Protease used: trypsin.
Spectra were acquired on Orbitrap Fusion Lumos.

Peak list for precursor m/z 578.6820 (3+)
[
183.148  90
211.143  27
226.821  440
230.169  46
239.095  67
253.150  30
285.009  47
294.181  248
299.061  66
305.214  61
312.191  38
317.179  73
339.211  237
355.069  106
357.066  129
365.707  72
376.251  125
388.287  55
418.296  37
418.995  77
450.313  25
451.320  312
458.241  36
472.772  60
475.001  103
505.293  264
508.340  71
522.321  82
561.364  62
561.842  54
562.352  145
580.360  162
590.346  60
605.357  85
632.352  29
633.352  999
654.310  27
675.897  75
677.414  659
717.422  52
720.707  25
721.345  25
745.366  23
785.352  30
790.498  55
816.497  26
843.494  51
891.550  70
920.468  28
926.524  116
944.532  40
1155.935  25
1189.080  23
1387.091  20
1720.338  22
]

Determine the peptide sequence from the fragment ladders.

Since the precursor at m/z 578.6820 has charge 3+, its neutral mass is 1733.024 Da.

The y series is read from the C-terminus and starts from water plus a proton (19.018):
y1 451.320: +432.302 = K(+304.21)
y2 580.360: +129.040 = E
y3 677.414: +97.054 = P
y4 790.498: +113.084 = L/I
y5 891.550: +101.052 = T
Beyond the last y ion, up to the whole peptide (MH+): 842.48 = a stretch of undetermined residues

b ladder, read from the N-terminal end, beginning with a proton (1.007):
b1 376.251: +375.244 = A with the terminal +304.21
b2 505.293: +129.042 = E
b3 633.352: +128.059 = Q
b5 843.494: +210.142 = perhaps L/I + P (order unknown)
b6 944.532: +101.038 = T

What the steps support is [+304.2071]-AEQ[210.142 Da]TLPEK[+304.2071]; they leave the rest open. L is written for L/I.

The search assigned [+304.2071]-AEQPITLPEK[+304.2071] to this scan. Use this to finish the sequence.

Gap 210.142 -> PI (210.137)
Its calculated mass is 1733.022 Da, and the precursor gives 1733.024.

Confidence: almost certain
Explained peaks: [(451.32, "y1"), (580.36, "y2"), (677.41, "y3"), (339.21, "y3++"), (790.50, "y4"), (891.55, "y5"), (376.25, "b1"), (505.29, "b2"), (633.35, "b3"), (843.49, "b5"), (944.53, "b6"), (562.35, "y2-H2O"), (926.52, "b6-H2O"), (605.36, "a3"), (183.15, "int PI-CO"), (211.14, "int PI"), (294.18, "int PIT-H2O"), (312.19, "int PIT"), (305.21, "intact tag")]